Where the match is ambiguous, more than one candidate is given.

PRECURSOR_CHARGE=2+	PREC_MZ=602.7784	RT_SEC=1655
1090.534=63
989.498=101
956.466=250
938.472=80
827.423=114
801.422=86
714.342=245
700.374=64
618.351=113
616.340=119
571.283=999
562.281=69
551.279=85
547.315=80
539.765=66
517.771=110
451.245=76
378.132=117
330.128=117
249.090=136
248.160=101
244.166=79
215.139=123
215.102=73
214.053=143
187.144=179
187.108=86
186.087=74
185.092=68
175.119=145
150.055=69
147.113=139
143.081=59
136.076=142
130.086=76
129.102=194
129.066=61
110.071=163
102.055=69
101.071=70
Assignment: TM[Oxidation]EIYSSTTR
Probability: 0.99
Also possible: none in contention
Modified residues: oxidation on M2
Chemical formula: C49H81N13O20S
Intensity explained: 26%
Bond coverage: 5 of 9
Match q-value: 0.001
Source protein: Replication factor C subunit 2 (RfC4, P53034)
Taxon: Drosophila melanogaster
Marked peaks: 175.12: y1; 551.28: y5; 714.34: y6; 827.42: y7; 956.47: y8; 249.09: b2; 378.13: b3; 185.09: b2-CH4SO; 102.06: imm(E); 136.08: imm(Y)

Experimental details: Taxonomy: Drosophila melanogaster. Proteins were digested with trypsin. Measured on Q Exactive (HCD).